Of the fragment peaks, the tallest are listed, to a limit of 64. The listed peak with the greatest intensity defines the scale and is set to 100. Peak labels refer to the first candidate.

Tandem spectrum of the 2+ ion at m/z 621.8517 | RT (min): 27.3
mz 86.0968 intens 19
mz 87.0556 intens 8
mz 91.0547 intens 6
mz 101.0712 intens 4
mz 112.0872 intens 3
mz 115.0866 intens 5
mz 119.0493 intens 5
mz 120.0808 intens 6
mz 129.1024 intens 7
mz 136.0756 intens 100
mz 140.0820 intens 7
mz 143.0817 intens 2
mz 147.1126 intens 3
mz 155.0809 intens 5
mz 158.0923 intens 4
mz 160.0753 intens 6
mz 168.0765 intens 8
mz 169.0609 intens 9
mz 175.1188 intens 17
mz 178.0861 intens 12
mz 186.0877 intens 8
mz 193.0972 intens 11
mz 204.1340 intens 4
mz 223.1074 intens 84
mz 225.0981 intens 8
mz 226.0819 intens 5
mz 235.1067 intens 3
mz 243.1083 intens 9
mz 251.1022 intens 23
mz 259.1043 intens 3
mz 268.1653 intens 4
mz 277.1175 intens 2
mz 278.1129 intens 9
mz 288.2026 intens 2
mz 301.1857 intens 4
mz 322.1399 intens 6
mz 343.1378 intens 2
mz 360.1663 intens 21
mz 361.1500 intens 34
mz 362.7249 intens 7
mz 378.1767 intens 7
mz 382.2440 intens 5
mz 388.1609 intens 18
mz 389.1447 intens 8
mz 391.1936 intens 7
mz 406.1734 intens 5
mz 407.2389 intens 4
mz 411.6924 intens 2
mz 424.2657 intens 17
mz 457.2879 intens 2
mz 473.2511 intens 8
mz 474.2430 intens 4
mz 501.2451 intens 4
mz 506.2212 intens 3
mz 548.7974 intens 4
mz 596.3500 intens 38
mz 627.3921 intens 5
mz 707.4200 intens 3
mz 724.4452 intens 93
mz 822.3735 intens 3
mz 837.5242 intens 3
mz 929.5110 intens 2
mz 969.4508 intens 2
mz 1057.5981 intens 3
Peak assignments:
ion	m/z
y1 +K	147.1126
y2 +G	204.1340
y3 +P	301.1857
y4 +R	457.2879
y6 +GI	627.3921
y7 +P	724.4452
y7(2+)	362.7249
y8 +I	837.5242
b2 +QG	186.0877
b3 +G	243.1083
b4 +Y	406.1734
b11(2+)	548.7974
y1-H2O	129.1024
y7-NH3	707.4200
b2-H2O	168.0765
b2-NH3	169.0609
b3-H2O	225.0981
b3-NH3	226.0819
b4-H2O	388.1609
b4-NH3	389.1447
b5-H2O	501.2451
a1	101.0712
a2	158.0923
a4	378.1767
int PG	155.0809
int IPG	268.1653
int GGY	278.1129
int PGIR	424.2657
imm L/I	86.0968
imm R-NH3	112.0872
imm Y	136.0756
Suggested sequence: QGGYIPGIRPGK
Certainty: very strong, 99%
Mass error: +0.6 ppm; Intensity explained: 53%; Cleavages seen: 9 of 11; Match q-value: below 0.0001; Protein match: Protein translocase subunit SecY (secY, A0A0B6AVB0); Position in protein: 343-354; Precursor neutral mass: 1241.689 Da; Residues whose order the peaks leave open: Q1-G2, G7-I8
Probably mixed in: SYAASNGQDFGMKDTDR (3+), giving y1 175.1188, b2 251.1022, b3 322.1399, y3 391.1936, y4 506.2212, y7 822.3735, y8 969.4508

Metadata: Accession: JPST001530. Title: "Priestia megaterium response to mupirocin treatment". Taxon: Priestia megaterium NBRC 15308 = ATCC 14581. The study examines the expression of two isoleucyl-tRNA synthetase genes (ileS1, constitutive; ileS2, stress-induced and conferring mupirocin resistance) in Priestia megaterium. Cells were grown under control conditions and with mupirocin, and their proteomes were analysed. The proteins had been digested by trypsin. Measurements were performed with Q Exactive as the instrument.